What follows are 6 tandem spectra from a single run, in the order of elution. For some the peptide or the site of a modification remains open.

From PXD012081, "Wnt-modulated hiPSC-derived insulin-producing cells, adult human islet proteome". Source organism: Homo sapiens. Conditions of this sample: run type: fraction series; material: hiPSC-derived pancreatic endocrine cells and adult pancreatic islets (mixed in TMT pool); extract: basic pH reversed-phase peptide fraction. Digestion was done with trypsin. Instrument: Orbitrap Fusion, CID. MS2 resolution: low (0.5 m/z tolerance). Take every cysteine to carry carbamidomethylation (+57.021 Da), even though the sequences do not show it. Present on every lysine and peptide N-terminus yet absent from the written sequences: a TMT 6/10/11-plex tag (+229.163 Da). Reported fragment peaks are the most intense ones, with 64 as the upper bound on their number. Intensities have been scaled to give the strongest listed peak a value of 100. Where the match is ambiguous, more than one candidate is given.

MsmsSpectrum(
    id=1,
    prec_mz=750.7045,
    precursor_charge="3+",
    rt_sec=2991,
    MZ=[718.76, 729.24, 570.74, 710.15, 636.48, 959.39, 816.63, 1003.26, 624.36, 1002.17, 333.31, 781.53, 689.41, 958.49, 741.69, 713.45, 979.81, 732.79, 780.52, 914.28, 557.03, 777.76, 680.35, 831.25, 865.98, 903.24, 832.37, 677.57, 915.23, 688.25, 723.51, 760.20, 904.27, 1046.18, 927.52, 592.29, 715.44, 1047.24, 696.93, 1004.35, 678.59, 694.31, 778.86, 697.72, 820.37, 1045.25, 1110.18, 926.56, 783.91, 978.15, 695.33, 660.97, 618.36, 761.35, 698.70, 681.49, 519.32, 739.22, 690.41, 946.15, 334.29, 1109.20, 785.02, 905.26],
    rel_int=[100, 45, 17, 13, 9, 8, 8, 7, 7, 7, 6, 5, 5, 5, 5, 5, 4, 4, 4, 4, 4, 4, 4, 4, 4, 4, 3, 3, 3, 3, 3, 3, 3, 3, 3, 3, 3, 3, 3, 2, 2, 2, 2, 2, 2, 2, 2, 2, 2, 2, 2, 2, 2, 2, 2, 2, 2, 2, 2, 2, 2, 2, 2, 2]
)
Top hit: ELSESQ(+0.98)VHMM(+15.99)AAAVADGTR isolated at M+1 (low, 60%); else ELSESQVHMM(+15.99)AAAVADGTR isolated at M+2 (very low, 20%); else ELSESQVHM(+15.99)MAAAVADGTR isolated at M+2 (very low, 5%)
Species: Homo sapiens
Peak assignments for the leading candidate:
b8 2+: 570.74
y6: 618.36
b9 2+: 636.48
b4: 688.25
y7: 689.41
y7 isotope: 690.41
b10 2+: 710.15
y14-H2O 2+ or y14-NH3 2+: 729.24
y8: 760.20
y8 isotope: 761.35
y9: 831.25
b14 2+: 865.98

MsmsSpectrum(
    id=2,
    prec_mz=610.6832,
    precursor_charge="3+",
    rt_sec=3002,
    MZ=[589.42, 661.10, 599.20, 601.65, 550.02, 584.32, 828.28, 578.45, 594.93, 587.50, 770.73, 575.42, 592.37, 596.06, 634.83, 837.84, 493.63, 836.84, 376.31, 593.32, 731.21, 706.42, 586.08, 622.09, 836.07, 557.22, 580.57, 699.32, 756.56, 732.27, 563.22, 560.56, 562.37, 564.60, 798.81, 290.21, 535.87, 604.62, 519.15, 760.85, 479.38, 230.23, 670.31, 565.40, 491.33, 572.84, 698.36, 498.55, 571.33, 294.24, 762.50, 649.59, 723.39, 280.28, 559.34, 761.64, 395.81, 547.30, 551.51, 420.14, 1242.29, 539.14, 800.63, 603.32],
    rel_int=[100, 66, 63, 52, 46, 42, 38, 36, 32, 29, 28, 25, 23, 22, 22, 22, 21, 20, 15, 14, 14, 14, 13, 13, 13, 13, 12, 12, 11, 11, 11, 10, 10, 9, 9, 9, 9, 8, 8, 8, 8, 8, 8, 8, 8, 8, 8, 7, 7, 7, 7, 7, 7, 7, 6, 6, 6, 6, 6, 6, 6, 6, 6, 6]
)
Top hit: KPPGFLPTNEDR isolated at M+1 (high, 95%)
Species: Homo sapiens
Peak assignments:
y2: 290.21
b1 2+: 294.24
b5 2+: 493.63
b6 2+: 550.02
a1: 559.34
b1: 587.50
b7-H2O 2+: 589.42
precursor-H2O 3+: 604.62
y11 2+: 622.09
b9 2+: 706.42
y6: 731.21
b10 2+: 770.73
b11 2+: 828.28

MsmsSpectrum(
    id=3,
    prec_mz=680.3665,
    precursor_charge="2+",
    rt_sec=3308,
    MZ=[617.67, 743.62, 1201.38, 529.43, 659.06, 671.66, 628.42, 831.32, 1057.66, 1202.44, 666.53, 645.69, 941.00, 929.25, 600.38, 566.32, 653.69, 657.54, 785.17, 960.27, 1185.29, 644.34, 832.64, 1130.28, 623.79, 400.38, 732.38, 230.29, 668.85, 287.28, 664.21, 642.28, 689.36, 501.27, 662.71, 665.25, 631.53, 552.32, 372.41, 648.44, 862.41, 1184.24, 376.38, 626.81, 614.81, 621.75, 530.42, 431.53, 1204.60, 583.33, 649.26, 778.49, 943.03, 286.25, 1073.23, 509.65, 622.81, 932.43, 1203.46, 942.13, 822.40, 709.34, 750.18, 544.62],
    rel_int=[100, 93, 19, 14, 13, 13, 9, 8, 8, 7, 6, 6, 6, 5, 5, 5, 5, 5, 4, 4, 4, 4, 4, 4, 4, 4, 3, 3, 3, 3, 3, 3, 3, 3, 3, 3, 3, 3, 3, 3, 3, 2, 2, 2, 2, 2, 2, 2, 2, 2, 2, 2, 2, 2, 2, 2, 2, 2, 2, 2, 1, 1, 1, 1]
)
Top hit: GLEVDWQQR (very high, 99%)
Species: Homo sapiens
Termini: one end was not made by the enzyme
Peak assignments:
b1: 287.28
a2: 372.41
b2: 400.38
a3: 501.27
b3: 529.43
b3 isotope: 530.42
y4: 617.67
b4: 628.42
precursor-H2O 2+: 671.66
y5: 732.38
b5: 743.62
y6: 831.32
b7: 1057.66

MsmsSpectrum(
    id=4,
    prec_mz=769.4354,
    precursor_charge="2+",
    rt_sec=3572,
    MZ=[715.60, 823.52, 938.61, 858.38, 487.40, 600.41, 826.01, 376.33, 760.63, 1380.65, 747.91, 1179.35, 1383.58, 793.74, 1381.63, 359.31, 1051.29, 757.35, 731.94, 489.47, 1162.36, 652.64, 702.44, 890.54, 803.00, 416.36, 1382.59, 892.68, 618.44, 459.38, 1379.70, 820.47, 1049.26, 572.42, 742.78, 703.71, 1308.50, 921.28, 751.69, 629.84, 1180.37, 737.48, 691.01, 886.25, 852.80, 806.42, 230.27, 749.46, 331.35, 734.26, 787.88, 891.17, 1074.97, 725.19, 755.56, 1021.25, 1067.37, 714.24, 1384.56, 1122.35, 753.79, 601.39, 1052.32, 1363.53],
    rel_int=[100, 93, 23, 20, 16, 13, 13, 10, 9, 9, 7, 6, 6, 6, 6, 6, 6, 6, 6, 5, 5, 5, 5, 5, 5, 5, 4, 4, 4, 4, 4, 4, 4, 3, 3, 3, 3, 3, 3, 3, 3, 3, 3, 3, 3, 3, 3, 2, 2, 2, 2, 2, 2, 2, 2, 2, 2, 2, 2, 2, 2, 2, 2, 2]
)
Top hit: EGALN(+0.98)GNYLK (very high, 99%)
Species: Homo sapiens
Peak assignments:
a1: 331.35
y1: 376.33
b2: 416.36
a3: 459.38
b3: 487.40
y2: 489.47
a4: 572.42
b4: 600.41
b4 isotope: 601.39
y3: 652.64
b5: 715.60
y4-NH3: 749.46
precursor-H2O 2+: 760.63
y5: 823.52
a7: 858.38
y6: 938.61

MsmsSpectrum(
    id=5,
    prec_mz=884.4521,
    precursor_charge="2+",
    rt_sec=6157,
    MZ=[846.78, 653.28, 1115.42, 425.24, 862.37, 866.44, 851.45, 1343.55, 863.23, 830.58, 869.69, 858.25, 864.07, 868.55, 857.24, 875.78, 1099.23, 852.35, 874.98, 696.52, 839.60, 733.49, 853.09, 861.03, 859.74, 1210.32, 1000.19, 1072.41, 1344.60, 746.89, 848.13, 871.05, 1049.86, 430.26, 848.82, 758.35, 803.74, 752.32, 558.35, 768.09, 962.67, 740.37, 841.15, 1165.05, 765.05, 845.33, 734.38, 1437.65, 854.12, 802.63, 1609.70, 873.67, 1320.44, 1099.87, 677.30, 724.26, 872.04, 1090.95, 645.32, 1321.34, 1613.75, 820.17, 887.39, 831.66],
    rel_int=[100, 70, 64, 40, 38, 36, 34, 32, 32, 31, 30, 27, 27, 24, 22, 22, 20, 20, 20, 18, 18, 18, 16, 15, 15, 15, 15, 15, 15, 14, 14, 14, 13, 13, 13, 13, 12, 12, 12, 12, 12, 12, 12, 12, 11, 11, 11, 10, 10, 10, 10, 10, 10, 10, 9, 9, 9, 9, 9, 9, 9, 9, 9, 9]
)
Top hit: TVQSLEIDLDSM(+31.99)R (high, 85%)
Species: Homo sapiens
Peak assignments:
y3: 425.24
b2: 430.26
b3: 558.35
b4: 645.32
y5: 653.28
b5-H2O: 740.37
b5: 758.35
y6: 768.09
b6: 887.39
b8: 1115.42
y10: 1210.32
y11-H2O: 1320.44
y11-H2O isotope: 1321.34
b10: 1343.55
b10 isotope: 1344.60
y12: 1437.65

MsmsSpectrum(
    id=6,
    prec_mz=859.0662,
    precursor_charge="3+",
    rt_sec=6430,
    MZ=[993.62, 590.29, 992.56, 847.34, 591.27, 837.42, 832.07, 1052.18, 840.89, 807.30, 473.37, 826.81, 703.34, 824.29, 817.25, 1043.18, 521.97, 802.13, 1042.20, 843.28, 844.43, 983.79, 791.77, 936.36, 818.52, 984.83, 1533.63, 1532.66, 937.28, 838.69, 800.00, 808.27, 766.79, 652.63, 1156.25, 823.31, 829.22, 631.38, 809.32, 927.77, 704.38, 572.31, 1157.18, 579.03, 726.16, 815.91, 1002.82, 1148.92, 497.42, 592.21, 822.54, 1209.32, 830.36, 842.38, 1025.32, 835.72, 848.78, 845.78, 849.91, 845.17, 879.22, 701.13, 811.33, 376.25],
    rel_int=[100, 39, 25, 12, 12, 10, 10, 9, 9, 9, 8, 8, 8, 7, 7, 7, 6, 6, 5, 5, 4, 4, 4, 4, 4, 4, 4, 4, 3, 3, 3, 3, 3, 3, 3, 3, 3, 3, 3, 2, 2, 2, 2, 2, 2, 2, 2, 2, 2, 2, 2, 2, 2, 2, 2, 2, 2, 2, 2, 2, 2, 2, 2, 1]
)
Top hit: EDSFVWYM(+15.99)DNPQNLPSGSSR isolated at M+1 (high, 90%)
Species: Homo sapiens
Peak assignments:
y9 2+: 473.37
y10 2+: 521.97
y6-H2O: 572.31
y6: 590.29
y6 isotope: 591.27
y7: 703.34
y7 isotope: 704.38
b10 2+: 766.79
b5: 807.30
b5 isotope: 808.27
y8: 817.25
b13 2+: 936.36
b14 2+: 992.56
b10: 1532.66
b10 isotope: 1533.63